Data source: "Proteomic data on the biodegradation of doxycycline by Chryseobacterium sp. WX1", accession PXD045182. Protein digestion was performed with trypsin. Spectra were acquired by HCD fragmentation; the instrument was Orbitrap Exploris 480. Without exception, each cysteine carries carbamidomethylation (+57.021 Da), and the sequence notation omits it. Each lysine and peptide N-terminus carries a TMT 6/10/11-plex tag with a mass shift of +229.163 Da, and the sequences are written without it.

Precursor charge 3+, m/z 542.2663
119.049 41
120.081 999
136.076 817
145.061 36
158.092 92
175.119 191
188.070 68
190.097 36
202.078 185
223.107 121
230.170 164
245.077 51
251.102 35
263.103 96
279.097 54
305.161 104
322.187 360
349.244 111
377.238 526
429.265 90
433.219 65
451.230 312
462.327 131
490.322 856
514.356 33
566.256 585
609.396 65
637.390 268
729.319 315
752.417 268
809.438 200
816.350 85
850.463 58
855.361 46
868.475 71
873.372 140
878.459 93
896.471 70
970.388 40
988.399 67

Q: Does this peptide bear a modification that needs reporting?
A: None to report.

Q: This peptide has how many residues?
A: The peptide has 11 residues.

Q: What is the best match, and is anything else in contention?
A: FLFDGSYDEFR - 99%

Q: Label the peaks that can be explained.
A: 120.081 is immonium F, 136.076 is immonium Y, 145.061 is int GS, 158.092 is y1-NH3+, 175.119 is y1+, 223.107 is int SY-CO, 230.170 is whole tag, 245.077 is int DE, 251.102 is int SY, 263.103 is int FD, 279.097 is int YD, 305.161 is y2-NH3+, 322.187 is y2+, 349.244 is a1+, 377.238 is b1+, 433.219 is y3-H2O+, 451.230 is y3+, 462.327 is a2+, 490.322 is b2+, 566.256 is y4+, 609.396 is a3+, 637.390 is b3+, 729.319 is y5+, 752.417 is b4+, 809.438 is b5+, 816.350 is y6+, 855.361 is y7-H2O+, 868.475 is a6+, 873.372 is y7+, 878.459 is b6-H2O+, 896.471 is b6+, 970.388 is y8-H2O+, 988.399 is y8+

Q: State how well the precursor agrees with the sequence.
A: From the calculated m/z, 542.2663, an error of -0.1 ppm follows.

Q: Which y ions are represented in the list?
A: y1, y2, y3, y4, y5, y6, y7 and y8.

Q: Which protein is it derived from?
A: S-adenosylmethionine:tRNA ribosyltransferase-isomerase (queA, A0A0N0ZZZ8, Chryseobacterium indologenes), residues 135 to 145.

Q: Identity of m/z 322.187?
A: The peak at m/z 322.187 is assigned to y2+, which represents the last 2 residues (FR), charge 1+.